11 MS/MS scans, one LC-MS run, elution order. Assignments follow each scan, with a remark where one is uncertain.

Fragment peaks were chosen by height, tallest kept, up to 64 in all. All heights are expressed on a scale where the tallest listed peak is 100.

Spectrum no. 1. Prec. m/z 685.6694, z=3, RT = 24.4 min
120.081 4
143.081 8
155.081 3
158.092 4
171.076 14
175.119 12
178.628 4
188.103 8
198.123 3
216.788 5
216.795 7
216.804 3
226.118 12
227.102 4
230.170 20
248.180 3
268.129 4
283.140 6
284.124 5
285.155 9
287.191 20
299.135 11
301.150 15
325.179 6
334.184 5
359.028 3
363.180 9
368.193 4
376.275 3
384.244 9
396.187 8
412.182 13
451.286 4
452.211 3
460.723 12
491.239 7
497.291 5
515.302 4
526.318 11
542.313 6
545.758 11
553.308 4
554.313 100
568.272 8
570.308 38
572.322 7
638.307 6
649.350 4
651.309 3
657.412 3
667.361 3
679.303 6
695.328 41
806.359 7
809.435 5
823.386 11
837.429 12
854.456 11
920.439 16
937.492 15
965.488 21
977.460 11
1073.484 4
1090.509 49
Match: (+229.16)-GPP(+15.99)GP(+15.99)P(+15.99)GQP(+15.99)GPQGFQGMR
ID confidence: leaning
Ions assigned:
120.081 4 imm F
143.081 8 int(P(+15.99)G-CO)
155.081 3 int(GP)
158.092 4 y1-NH3
171.076 14 int(P(+15.99)G)
175.119 12 y1
178.628 4 unknown
188.103 8 unknown
198.123 3 int(PQ-CO)
216.788 5 unknown
216.795 7 unknown
216.804 3 unknown
226.118 12 int(PQ)
227.102 4 int(P(+15.99)P(+15.99))
230.170 20 cleaved tag
248.180 3 unknown
268.129 4 int(PP(+15.99)G)
283.140 6 int(GPQ)
284.124 5 int(P(+15.99)GP(+15.99))
285.155 9 unknown
287.191 20 b1
299.135 11 int(P(+15.99)GQ)
301.150 15 unknown
325.179 6 unknown
334.184 5 unknown
359.028 3 unknown
363.180 9 y3
368.193 4 unknown
376.275 3 unknown
384.244 9 b2
396.187 8 int(QP(+15.99)GP)
412.182 13 int(P(+15.99)P(+15.99)GQ)
451.286 4 unknown
452.211 3 y8-NH3++
460.723 12 y8++
491.239 7 y4
497.291 5 b3
515.302 4 unknown
526.318 11 a4
542.313 6 unknown
545.758 11 y10++
553.308 4 unknown
554.313 100 b4
568.272 8 unknown
570.308 38 unknown
572.322 7 unknown
638.307 6 y5
649.350 4 b5-H2O
651.309 3 unknown
657.412 3 unknown
667.361 3 b5
679.303 6 unknown
695.328 41 y6
806.359 7 y7-NH3
809.435 5 a7
823.386 11 y7
837.429 12 b7
854.456 11 unknown
920.439 16 y8
937.492 15 a8
965.488 21 b8
977.460 11 y9
1073.484 4 y10-NH3
1090.509 49 y10

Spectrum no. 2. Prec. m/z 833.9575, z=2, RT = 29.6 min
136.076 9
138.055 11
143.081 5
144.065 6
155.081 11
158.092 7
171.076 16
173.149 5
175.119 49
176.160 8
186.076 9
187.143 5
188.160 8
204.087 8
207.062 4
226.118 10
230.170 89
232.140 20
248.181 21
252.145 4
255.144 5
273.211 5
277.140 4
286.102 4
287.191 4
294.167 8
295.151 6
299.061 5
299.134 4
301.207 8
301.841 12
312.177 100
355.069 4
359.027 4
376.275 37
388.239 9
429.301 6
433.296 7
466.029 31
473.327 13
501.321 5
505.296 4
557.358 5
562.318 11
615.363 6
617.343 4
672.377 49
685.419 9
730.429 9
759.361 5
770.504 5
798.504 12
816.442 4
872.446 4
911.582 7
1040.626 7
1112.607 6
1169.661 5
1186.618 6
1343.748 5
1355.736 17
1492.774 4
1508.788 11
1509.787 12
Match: (+229.16)-KAQQLIEEADHR
ID confidence: fairly confident
Close rivals: K(+229.16)AQQLIEEADHR (doubtful)
Modifications: a TMT 6/10/11-plex tag on the N-terminus
Calculated monoisotopic mass: 1665.9001 Da
Source protein: Paramyosin (A0A286QYA2)
Residues the ladder does not order: K1-A2, A9-D10
Ions assigned, assuming the first:
136.076 9 unknown
138.055 11 unknown
143.081 5 unknown
144.065 6 unknown
155.081 11 unknown
158.092 7 y1-NH3
171.076 16 unknown
173.149 5 unknown
175.119 49 y1
176.160 8 unknown
186.076 9 unknown
187.143 5 unknown
188.160 8 unknown
204.087 8 unknown
207.062 4 unknown
226.118 10 unknown
230.170 89 cleaved tag
232.140 20 unknown
248.181 21 unknown
252.145 4 unknown
255.144 5 unknown
273.211 5 unknown
277.140 4 unknown
286.102 4 unknown
287.191 4 unknown
294.167 8 y2-H2O
295.151 6 y2-NH3
299.061 5 unknown
299.134 4 unknown
301.207 8 unknown
301.841 12 unknown
312.177 100 y2
355.069 4 unknown
359.027 4 unknown
376.275 37 unknown
388.239 9 unknown
429.301 6 b2
433.296 7 unknown
466.029 31 unknown
473.327 13 unknown
501.321 5 unknown
505.296 4 unknown
557.358 5 b3
562.318 11 unknown
615.363 6 unknown
617.343 4 unknown
672.377 49 unknown
685.419 9 b4
730.429 9 unknown
759.361 5 unknown
770.504 5 a5
798.504 12 b5
816.442 4 unknown
872.446 4 unknown
911.582 7 b6
1040.626 7 b7
1112.607 6 unknown
1169.661 5 b8
1186.618 6 unknown
1343.748 5 unknown
1355.736 17 b10
1492.774 4 b11
1508.788 11 unknown
1509.787 12 unknown

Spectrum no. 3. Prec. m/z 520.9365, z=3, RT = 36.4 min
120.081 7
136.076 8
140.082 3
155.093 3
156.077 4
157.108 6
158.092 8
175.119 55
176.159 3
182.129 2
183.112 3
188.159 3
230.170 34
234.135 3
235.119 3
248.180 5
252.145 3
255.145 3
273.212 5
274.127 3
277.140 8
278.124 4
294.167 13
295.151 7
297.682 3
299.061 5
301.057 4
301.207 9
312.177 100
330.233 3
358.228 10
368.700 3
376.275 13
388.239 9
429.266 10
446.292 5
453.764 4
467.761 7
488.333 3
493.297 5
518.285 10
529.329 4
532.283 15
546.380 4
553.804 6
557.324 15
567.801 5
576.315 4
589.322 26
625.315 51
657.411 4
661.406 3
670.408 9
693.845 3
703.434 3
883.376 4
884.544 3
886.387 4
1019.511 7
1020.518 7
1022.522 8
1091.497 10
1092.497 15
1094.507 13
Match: (+229.16)-AQQLIEEADHR, carrying a sodium ion in place of a proton (+21.982 Da) at an undetermined site
ID confidence: fairly confident
Source protein: Paramyosin (A0A286QYA2)
Ions assigned:
120.081 7 unknown
136.076 8 unknown
140.082 3 unknown
155.093 3 unknown
156.077 4 unknown
157.108 6 y1-H2O
158.092 8 y1-NH3
175.119 55 y1
176.159 3 unknown
182.129 2 unknown
183.112 3 unknown
188.159 3 unknown
230.170 34 cleaved tag
234.135 3 unknown
235.119 3 unknown
248.180 5 unknown
252.145 3 unknown
255.145 3 unknown
273.212 5 a1
274.127 3 unknown
277.140 8 unknown
278.124 4 unknown
294.167 13 y2-H2O
295.151 7 y2-NH3
297.682 3 unknown
299.061 5 unknown
301.057 4 unknown
301.207 9 b1
312.177 100 y2
330.233 3 unknown
358.228 10 unknown
368.700 3 unknown
376.275 13 unknown
388.239 9 unknown
429.266 10 b2
446.292 5 unknown
453.764 4 unknown
467.761 7 unknown
488.333 3 unknown
493.297 5 unknown
518.285 10 unknown
529.329 4 a3
532.283 15 unknown
546.380 4 unknown
553.804 6 unknown
557.324 15 b3
567.801 5 unknown
576.315 4 unknown
589.322 26 unknown
625.315 51 unknown
657.411 4 unknown
661.406 3 unknown
670.408 9 b4
693.845 3 b10++
703.434 3 unknown
883.376 4 unknown
884.544 3 unknown
886.387 4 unknown
1019.511 7 unknown
1020.518 7 unknown
1022.522 8 unknown
1091.497 10 unknown
1092.497 15 unknown
1094.507 13 unknown

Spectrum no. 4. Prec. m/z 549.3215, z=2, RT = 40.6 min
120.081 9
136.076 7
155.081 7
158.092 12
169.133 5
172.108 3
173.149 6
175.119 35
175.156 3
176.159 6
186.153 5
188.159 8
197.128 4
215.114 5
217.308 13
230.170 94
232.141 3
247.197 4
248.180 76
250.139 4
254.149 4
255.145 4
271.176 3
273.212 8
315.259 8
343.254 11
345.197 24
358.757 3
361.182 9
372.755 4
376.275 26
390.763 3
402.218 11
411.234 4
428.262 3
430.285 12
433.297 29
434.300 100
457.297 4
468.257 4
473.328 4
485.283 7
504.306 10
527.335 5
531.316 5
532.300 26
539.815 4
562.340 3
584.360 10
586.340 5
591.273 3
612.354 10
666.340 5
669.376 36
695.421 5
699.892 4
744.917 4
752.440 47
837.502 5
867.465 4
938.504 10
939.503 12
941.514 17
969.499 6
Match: (+229.16)-DGPLGPVGR isolated at M+1
ID confidence: confident
Modifications: a TMT 6/10/11-plex tag on the N-terminus
Calculated monoisotopic mass: 1095.6239 Da
Source protein: Type I collagen (A0A3G1ZIU1)
Residues the ladder does not order: P3-L4, P6-V7
Ions assigned:
120.081 9 unknown
136.076 7 unknown
155.081 7 unknown
158.092 12 y1-NH3
169.133 5 unknown
172.108 3 unknown
173.149 6 unknown
175.119 35 y1
175.156 3 unknown
176.159 6 unknown
186.153 5 unknown
188.159 8 unknown
197.128 4 unknown
215.114 5 y2-NH3
217.308 13 unknown
230.170 94 cleaved tag
232.141 3 y2
247.197 4 unknown
248.180 76 unknown
250.139 4 unknown
254.149 4 int(GPV)
255.145 4 unknown
271.176 3 unknown
273.212 8 unknown
315.259 8 unknown
343.254 11 unknown
345.197 24 b1
358.757 3 unknown
361.182 9 unknown
372.755 4 unknown
376.275 26 unknown
390.763 3 unknown
402.218 11 b2
411.234 4 y4-NH3
428.262 3 y4
430.285 12 unknown
433.297 29 unknown
434.300 100 unknown
457.297 4 unknown
468.257 4 y5-NH3
473.328 4 unknown
485.283 7 y5
504.306 10 unknown
527.335 5 unknown
531.316 5 unknown
532.300 26 unknown
539.815 4 precursor-H2O++
562.340 3 unknown
584.360 10 a4
586.340 5 unknown
591.273 3 unknown
612.354 10 b4
666.340 5 unknown
669.376 36 b5
695.421 5 y7
699.892 4 unknown
744.917 4 unknown
752.440 47 y8
837.502 5 unknown
867.465 4 unknown
938.504 10 unknown
939.503 12 unknown
941.514 17 unknown
969.499 6 unknown

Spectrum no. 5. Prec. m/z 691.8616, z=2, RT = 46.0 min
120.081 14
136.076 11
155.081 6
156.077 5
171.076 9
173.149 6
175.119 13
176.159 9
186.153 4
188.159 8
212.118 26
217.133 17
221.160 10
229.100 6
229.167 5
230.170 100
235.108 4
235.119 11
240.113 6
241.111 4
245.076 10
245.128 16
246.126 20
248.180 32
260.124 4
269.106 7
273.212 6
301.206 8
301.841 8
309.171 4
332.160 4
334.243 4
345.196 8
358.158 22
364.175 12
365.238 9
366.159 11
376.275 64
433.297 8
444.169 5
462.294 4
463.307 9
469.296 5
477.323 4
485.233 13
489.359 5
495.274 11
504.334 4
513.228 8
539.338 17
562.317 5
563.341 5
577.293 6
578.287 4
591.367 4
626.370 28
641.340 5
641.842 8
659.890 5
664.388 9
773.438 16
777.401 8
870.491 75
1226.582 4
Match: FPMHPFSYK(+229.16)
ID confidence: confident
Modifications: a TMT 6/10/11-plex tag on K9
Calculated monoisotopic mass: 1381.7056 Da
Source protein: Hemocyanin type 1 (A0A7R6RYX0)
Residues the ladder does not order: F1-P2, M3-H4
Ions assigned:
120.081 14 imm F
136.076 11 imm Y
155.081 6 unknown
156.077 5 unknown
171.076 9 unknown
173.149 6 unknown
175.119 13 unknown
176.159 9 unknown
186.153 4 unknown
188.159 8 unknown
212.118 26 unknown
217.133 17 a2
221.160 10 unknown
229.100 6 unknown
229.167 5 unknown
230.170 100 cleaved tag
235.108 4 unknown
235.119 11 unknown
240.113 6 unknown
241.111 4 unknown
245.076 10 unknown
245.128 16 b2
246.126 20 unknown
248.180 32 unknown
260.124 4 unknown
269.106 7 unknown
273.212 6 unknown
301.206 8 unknown
301.841 8 unknown
309.171 4 unknown
332.160 4 int(PFS)
334.243 4 unknown
345.196 8 unknown
358.158 22 b3-H2O
364.175 12 unknown
365.238 9 unknown
366.159 11 int(PMH)
376.275 64 y1
433.297 8 unknown
444.169 5 unknown
462.294 4 unknown
463.307 9 unknown
469.296 5 unknown
477.323 4 unknown
485.233 13 a4
489.359 5 unknown
495.274 11 y6-H2O++
504.334 4 unknown
513.228 8 b4
539.338 17 y2
562.317 5 unknown
563.341 5 unknown
577.293 6 unknown
578.287 4 unknown
591.367 4 unknown
626.370 28 y3
641.340 5 unknown
641.842 8 unknown
659.890 5 unknown
664.388 9 unknown
773.438 16 y4
777.401 8 unknown
870.491 75 y5
1226.582 4 unknown

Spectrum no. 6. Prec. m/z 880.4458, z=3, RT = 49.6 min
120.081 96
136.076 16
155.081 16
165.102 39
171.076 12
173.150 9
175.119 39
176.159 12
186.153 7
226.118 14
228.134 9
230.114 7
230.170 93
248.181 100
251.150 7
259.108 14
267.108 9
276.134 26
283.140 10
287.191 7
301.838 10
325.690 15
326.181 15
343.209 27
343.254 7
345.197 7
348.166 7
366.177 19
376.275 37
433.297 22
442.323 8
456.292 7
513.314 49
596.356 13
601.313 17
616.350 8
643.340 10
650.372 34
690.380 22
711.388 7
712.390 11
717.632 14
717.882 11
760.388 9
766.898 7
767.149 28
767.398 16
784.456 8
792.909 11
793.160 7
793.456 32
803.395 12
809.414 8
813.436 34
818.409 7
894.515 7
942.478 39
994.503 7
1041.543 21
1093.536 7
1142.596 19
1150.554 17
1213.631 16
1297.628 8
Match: (+229.16)-FQADTSVDGFQATVEYHGLPAR isolated at M+1
ID confidence: confident
Modifications: a TMT 6/10/11-plex tag on the N-terminus
Calculated monoisotopic mass: 2637.3026 Da
Source protein: Hemocyanin type 1 (A0A7R6RYX0)
Residues the ladder does not order: F1-D8, P20-A21
Ions assigned:
120.081 96 imm F
136.076 16 imm Y
155.081 16 unknown
165.102 39 unknown
171.076 12 unknown
173.150 9 unknown
175.119 39 y1
176.159 12 unknown
186.153 7 unknown
226.118 14 unknown
228.134 9 unknown
230.114 7 unknown
230.170 93 cleaved tag
248.181 100 unknown
251.150 7 unknown
259.108 14 unknown
267.108 9 unknown
276.134 26 unknown
283.140 10 unknown
287.191 7 unknown
301.838 10 unknown
325.690 15 y6++
326.181 15 y3-NH3
343.209 27 y3
343.254 7 unknown
345.197 7 unknown
348.166 7 unknown
366.177 19 unknown
376.275 37 unknown
433.297 22 unknown
442.323 8 unknown
456.292 7 y4
513.314 49 y5
596.356 13 unknown
601.313 17 unknown
616.350 8 unknown
643.340 10 unknown
650.372 34 y6
690.380 22 unknown
711.388 7 unknown
712.390 11 unknown
717.632 14 unknown
717.882 11 unknown
760.388 9 unknown
766.898 7 unknown
767.149 28 unknown
767.398 16 unknown
784.456 8 unknown
792.909 11 unknown
793.160 7 unknown
793.456 32 unknown
803.395 12 unknown
809.414 8 unknown
813.436 34 y7
818.409 7 unknown
894.515 7 unknown
942.478 39 y8
994.503 7 unknown
1041.543 21 y9
1093.536 7 b8
1142.596 19 y10
1150.554 17 b9
1213.631 16 y11
1297.628 8 b10

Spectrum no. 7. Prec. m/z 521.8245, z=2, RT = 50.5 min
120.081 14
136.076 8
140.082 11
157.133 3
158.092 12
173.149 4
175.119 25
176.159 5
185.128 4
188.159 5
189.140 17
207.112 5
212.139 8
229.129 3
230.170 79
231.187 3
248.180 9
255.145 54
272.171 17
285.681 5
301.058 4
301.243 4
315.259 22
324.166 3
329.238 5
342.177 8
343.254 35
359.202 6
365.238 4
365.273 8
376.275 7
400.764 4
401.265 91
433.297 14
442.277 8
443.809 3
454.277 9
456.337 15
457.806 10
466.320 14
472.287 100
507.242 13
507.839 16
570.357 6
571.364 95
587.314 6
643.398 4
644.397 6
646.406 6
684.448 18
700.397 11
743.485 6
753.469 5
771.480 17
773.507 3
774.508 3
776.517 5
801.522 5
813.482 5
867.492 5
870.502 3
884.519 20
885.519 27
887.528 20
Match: (+229.16)-IIDLSPR
ID confidence: confident
Modifications: a TMT 6/10/11-plex tag on the N-terminus
Calculated monoisotopic mass: 1041.6385 Da
Source protein: Hemocyanin type 1 (A0A7R6RYX0)
Residues the ladder does not order: none
Ions assigned:
120.081 14 unknown
136.076 8 unknown
140.082 11 unknown
157.133 3 unknown
158.092 12 y1-NH3
173.149 4 unknown
175.119 25 y1
176.159 5 unknown
185.128 4 unknown
188.159 5 unknown
189.140 17 unknown
207.112 5 unknown
212.139 8 unknown
229.129 3 unknown
230.170 79 cleaved tag
231.187 3 unknown
248.180 9 unknown
255.145 54 y2-NH3
272.171 17 y2
285.681 5 unknown
301.058 4 unknown
301.243 4 unknown
315.259 22 a1
324.166 3 unknown
329.238 5 unknown
342.177 8 y3-NH3
343.254 35 b1
359.202 6 y3
365.238 4 unknown
365.273 8 unknown
376.275 7 unknown
400.764 4 unknown
401.265 91 unknown
433.297 14 unknown
442.277 8 unknown
443.809 3 unknown
454.277 9 y4-H2O
456.337 15 b2
457.806 10 unknown
466.320 14 unknown
472.287 100 y4
507.242 13 unknown
507.839 16 unknown
570.357 6 unknown
571.364 95 b3
587.314 6 y5
643.398 4 unknown
644.397 6 unknown
646.406 6 unknown
684.448 18 b4
700.397 11 y6
743.485 6 a5
753.469 5 b5-H2O
771.480 17 b5
773.507 3 unknown
774.508 3 unknown
776.517 5 unknown
801.522 5 unknown
813.482 5 unknown
867.492 5 unknown
870.502 3 unknown
884.519 20 unknown
885.519 27 unknown
887.528 20 unknown

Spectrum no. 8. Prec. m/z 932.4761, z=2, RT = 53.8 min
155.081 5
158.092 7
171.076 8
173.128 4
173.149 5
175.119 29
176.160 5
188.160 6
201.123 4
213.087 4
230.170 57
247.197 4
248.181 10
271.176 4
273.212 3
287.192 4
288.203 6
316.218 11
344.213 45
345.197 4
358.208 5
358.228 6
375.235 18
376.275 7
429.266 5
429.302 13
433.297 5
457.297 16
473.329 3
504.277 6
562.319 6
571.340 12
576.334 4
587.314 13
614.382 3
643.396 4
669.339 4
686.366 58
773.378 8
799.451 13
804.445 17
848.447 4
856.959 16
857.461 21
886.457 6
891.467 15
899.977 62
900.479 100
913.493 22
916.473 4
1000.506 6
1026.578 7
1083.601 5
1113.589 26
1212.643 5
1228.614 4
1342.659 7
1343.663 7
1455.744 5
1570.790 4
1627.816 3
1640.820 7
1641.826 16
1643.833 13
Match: (+229.16)-NLNDLNLGEM(+15.99)ESLR isolated at M+1
ID confidence: confident
Modifications: a TMT 6/10/11-plex tag on the N-terminus and oxidation on M10
Calculated monoisotopic mass: 1861.9407 Da
Source protein: Hemocyanin type 1 (A0A7R6RYX0)
Residues the ladder does not order: none
Ions assigned:
155.081 5 unknown
158.092 7 y1-NH3
171.076 8 unknown
173.128 4 unknown
173.149 5 unknown
175.119 29 y1
176.160 5 unknown
188.160 6 unknown
201.123 4 unknown
213.087 4 unknown
230.170 57 cleaved tag
247.197 4 unknown
248.181 10 unknown
271.176 4 y2-NH3
273.212 3 unknown
287.192 4 unknown
288.203 6 y2
316.218 11 a1
344.213 45 b1
345.197 4 unknown
358.208 5 y3-NH3
358.228 6 unknown
375.235 18 y3
376.275 7 unknown
429.266 5 unknown
429.302 13 a2
433.297 5 unknown
457.297 16 b2
473.329 3 unknown
504.277 6 y4
562.319 6 unknown
571.340 12 b3
576.334 4 unknown
587.314 13 y5-CH4SO
614.382 3 unknown
643.396 4 unknown
669.339 4 b4-NH3
686.366 58 b4
773.378 8 y7-CH4SO
799.451 13 b5
804.445 17 unknown
848.447 4 unknown
856.959 16 unknown
857.461 21 unknown
886.457 6 y8-CH4SO
891.467 15 unknown
899.977 62 precursor-CH4SO++
900.479 100 precursor-CH4SO++ M+1
913.493 22 b6
916.473 4 unknown
1000.506 6 y9-CH4SO
1026.578 7 b7
1083.601 5 b8
1113.589 26 y10-CH4SO
1212.643 5 b9
1228.614 4 y11-CH4SO
1342.659 7 b10-NH3
1343.663 7 b10-NH3 M+1
1455.744 5 y13-CH4SO
1570.790 4 unknown
1627.816 3 unknown
1640.820 7 unknown
1641.826 16 unknown
1643.833 13 unknown

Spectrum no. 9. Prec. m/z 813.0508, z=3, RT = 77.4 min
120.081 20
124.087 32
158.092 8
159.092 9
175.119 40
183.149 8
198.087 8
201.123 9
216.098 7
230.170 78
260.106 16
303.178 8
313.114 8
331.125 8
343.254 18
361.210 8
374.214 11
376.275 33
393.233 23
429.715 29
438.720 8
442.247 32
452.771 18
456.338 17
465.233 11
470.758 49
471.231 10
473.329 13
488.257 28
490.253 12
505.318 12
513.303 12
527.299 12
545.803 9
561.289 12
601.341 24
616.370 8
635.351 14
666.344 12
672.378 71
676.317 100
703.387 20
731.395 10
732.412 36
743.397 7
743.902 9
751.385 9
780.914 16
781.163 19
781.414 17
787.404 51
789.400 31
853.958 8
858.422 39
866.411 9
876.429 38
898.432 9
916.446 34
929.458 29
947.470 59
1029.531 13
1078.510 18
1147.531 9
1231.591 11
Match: (+229.16)-MEADISAMQSDLEDAINAQR
ID confidence: fairly confident
Modifications: a TMT 6/10/11-plex tag on the N-terminus
Calculated monoisotopic mass: 2436.1464 Da
Source protein: Paramyosin (A0A286QYA2)
Residues the ladder does not order: S10-D11
Ions assigned:
120.081 20 unknown
124.087 32 unknown
158.092 8 y1-NH3
159.092 9 unknown
175.119 40 y1
183.149 8 unknown
198.087 8 int(QS-H2O)
201.123 9 int(IS)
216.098 7 int(QS)
230.170 78 cleaved tag
260.106 16 int(MQ)
303.178 8 y2
313.114 8 int(QSD-H2O)
331.125 8 int(QSD)
343.254 18 unknown
361.210 8 b1
374.214 11 y3
376.275 33 unknown
393.233 23 unknown
429.715 29 unknown
438.720 8 unknown
442.247 32 unknown
452.771 18 unknown
456.338 17 unknown
465.233 11 unknown
470.758 49 unknown
471.231 10 y4-NH3
473.329 13 unknown
488.257 28 y4
490.253 12 b2
505.318 12 unknown
513.303 12 unknown
527.299 12 unknown
545.803 9 unknown
561.289 12 b3
601.341 24 y5
616.370 8 unknown
635.351 14 unknown
666.344 12 unknown
672.378 71 y6
676.317 100 b4
703.387 20 unknown
731.395 10 unknown
732.412 36 unknown
743.397 7 unknown
743.902 9 unknown
751.385 9 unknown
780.914 16 unknown
781.163 19 unknown
781.414 17 unknown
787.404 51 y7
789.400 31 b5
853.958 8 unknown
858.422 39 b6-H2O
866.411 9 unknown
876.429 38 b6
898.432 9 y8-H2O
916.446 34 y8
929.458 29 b7-H2O
947.470 59 b7
1029.531 13 y9
1078.510 18 b8
1147.531 9 unknown
1231.591 11 y11

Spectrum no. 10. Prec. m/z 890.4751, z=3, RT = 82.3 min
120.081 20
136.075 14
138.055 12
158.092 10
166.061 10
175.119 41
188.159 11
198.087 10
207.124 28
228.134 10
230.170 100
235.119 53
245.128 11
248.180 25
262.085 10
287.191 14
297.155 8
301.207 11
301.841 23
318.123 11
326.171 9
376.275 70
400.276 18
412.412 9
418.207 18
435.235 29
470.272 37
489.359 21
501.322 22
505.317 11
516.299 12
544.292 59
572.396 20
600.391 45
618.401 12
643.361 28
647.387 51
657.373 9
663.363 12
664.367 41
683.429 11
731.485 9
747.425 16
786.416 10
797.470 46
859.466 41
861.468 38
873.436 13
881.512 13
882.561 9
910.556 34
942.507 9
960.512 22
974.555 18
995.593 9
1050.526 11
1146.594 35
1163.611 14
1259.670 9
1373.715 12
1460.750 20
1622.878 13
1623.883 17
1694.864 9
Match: (+229.16)-GITVM(+15.99)NLPHSNIWTPDIVPYR isolated at M+1
ID confidence: confident
Modifications: a TMT 6/10/11-plex tag on the N-terminus and oxidation on M5
Calculated monoisotopic mass: 2667.4046 Da
Source protein: Acetylcholine binding protein 2 (B3SNJ8)
Residues the ladder does not order: P8-H9, P15-D16, I17-V18, P19-Y20
Ions assigned:
120.081 20 unknown
136.075 14 imm Y
138.055 12 unknown
158.092 10 y1-NH3
166.061 10 unknown
175.119 41 y1
188.159 11 unknown
198.087 10 unknown
207.124 28 unknown
228.134 10 unknown
230.170 100 cleaved tag
235.119 53 unknown
245.128 11 unknown
248.180 25 unknown
262.085 10 unknown
287.191 14 b1
297.155 8 unknown
301.207 11 unknown
301.841 23 unknown
318.123 11 unknown
326.171 9 int(PDI)
376.275 70 unknown
400.276 18 b2
412.412 9 unknown
418.207 18 y3-NH3
435.235 29 y3
470.272 37 unknown
489.359 21 unknown
501.322 22 b3
505.317 11 unknown
516.299 12 unknown
544.292 59 unknown
572.396 20 a4
600.391 45 b4
618.401 12 unknown
643.361 28 unknown
647.387 51 y5
657.373 9 unknown
663.363 12 unknown
664.367 41 unknown
683.429 11 b5-CH4SO
731.485 9 unknown
747.425 16 b5
786.416 10 unknown
797.470 46 b6-CH4SO
859.466 41 y7
861.468 38 b6
873.436 13 unknown
881.512 13 unknown
882.561 9 unknown
910.556 34 b7-CH4SO
942.507 9 y8-H2O
960.512 22 y8
974.555 18 b7
995.593 9 unknown
1050.526 11 unknown
1146.594 35 y9
1163.611 14 unknown
1259.670 9 y10
1373.715 12 y11
1460.750 20 y12
1622.878 13 unknown
1623.883 17 unknown
1694.864 9 y14

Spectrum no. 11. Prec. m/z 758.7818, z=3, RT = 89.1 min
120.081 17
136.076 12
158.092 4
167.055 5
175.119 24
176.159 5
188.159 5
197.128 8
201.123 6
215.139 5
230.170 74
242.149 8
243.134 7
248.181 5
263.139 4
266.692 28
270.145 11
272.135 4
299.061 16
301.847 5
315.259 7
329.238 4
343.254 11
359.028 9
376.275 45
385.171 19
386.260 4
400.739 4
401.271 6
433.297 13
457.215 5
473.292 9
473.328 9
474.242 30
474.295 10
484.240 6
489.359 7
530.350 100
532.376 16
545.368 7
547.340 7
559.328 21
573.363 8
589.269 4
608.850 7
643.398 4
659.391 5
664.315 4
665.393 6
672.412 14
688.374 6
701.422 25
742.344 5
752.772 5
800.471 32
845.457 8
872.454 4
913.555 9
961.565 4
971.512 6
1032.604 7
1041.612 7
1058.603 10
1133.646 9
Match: (+229.16)-LSELQIQVTALSNDK(+229.16)R isolated at M+1
ID confidence: confident
Modifications: a TMT 6/10/11-plex tag on the N-terminus and a TMT 6/10/11-plex tag on K15
Calculated monoisotopic mass: 2272.3156 Da
Source protein: Paramyosin (A0A286QYA2)
Residues the ladder does not order: S2-E3, L11-D14
Ions assigned:
120.081 17 unknown
136.076 12 unknown
158.092 4 y1-NH3
167.055 5 unknown
175.119 24 y1
176.159 5 unknown
188.159 5 unknown
197.128 8 unknown
201.123 6 unknown
215.139 5 unknown
230.170 74 cleaved tag
242.149 8 unknown
243.134 7 unknown
248.181 5 unknown
263.139 4 unknown
266.692 28 y2++
270.145 11 unknown
272.135 4 unknown
299.061 16 unknown
301.847 5 unknown
315.259 7 a1
329.238 4 unknown
343.254 11 b1
359.028 9 unknown
376.275 45 unknown
385.171 19 unknown
386.260 4 unknown
400.739 4 unknown
401.271 6 unknown
433.297 13 unknown
457.215 5 unknown
473.292 9 unknown
473.328 9 unknown
474.242 30 unknown
474.295 10 unknown
484.240 6 unknown
489.359 7 unknown
530.350 100 unknown
532.376 16 y2
545.368 7 unknown
547.340 7 unknown
559.328 21 b3
573.363 8 unknown
589.269 4 unknown
608.850 7 unknown
643.398 4 unknown
659.391 5 unknown
664.315 4 unknown
665.393 6 unknown
672.412 14 b4
688.374 6 unknown
701.422 25 unknown
742.344 5 unknown
752.772 5 precursor-NH3+++
800.471 32 b5
845.457 8 unknown
872.454 4 unknown
913.555 9 b6
961.565 4 y6
971.512 6 unknown
1032.604 7 y7
1041.612 7 b7
1058.603 10 unknown
1133.646 9 y8

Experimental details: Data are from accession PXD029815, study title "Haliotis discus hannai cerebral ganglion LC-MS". Biological source: Haliotis discus hannai. The proteins had been digested by trypsin. Spectra were recorded on LTQ FT using HCD fragmentation.